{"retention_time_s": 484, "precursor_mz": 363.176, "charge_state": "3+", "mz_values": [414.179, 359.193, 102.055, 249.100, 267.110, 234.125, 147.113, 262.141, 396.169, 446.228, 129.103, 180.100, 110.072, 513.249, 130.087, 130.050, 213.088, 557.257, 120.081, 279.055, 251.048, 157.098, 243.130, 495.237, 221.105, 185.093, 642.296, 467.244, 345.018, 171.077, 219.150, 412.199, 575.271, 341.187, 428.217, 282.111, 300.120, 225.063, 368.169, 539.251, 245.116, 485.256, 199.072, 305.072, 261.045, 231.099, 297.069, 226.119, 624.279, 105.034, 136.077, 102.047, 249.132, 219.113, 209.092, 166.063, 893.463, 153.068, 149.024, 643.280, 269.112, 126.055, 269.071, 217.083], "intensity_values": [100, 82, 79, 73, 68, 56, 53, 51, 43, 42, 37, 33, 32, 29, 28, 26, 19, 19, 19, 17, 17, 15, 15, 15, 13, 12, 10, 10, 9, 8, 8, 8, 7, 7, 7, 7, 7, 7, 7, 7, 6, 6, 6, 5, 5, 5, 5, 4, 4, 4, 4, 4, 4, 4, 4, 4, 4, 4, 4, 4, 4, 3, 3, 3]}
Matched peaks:
102.055  a1
110.072  immonium H
120.081  immonium F
129.103  y1-H2O
130.087  y1-NH3
147.113  y1
157.098  int SP-CO
180.100  y3++
185.093  int SP
199.072  int ES-H2O
213.088  int PD
217.083  int ES
245.116  y2-NH3
249.100  b2-H2O
262.141  y2
267.110  b2
282.111  int SPD-H2O
300.120  int SPD
341.187  y3-H2O
359.193  y3
396.169  b3-H2O
414.179  b3
428.217  y4-H2O
446.228  y4
485.256  a4
495.237  b4-H2O
513.249  b4
557.257  y5-H2O
575.271  y5
624.279  b5-H2O
642.296  b5
Top hit: EHFVESPDK (0.99)
Modifications: none
Chemical formula: C48H70N12O17
Cleavages seen: 7 of 8
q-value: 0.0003
Protein's organism: Saccharomyces cerevisiae

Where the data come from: Species of origin: Saccharomyces cerevisiae. Sample conditions: material: mitochondria; genotype: wild type; method: Orbitrap Exploris 480, DDA positive mode. The sample was digested using trypsin. Dissociation method: HCD.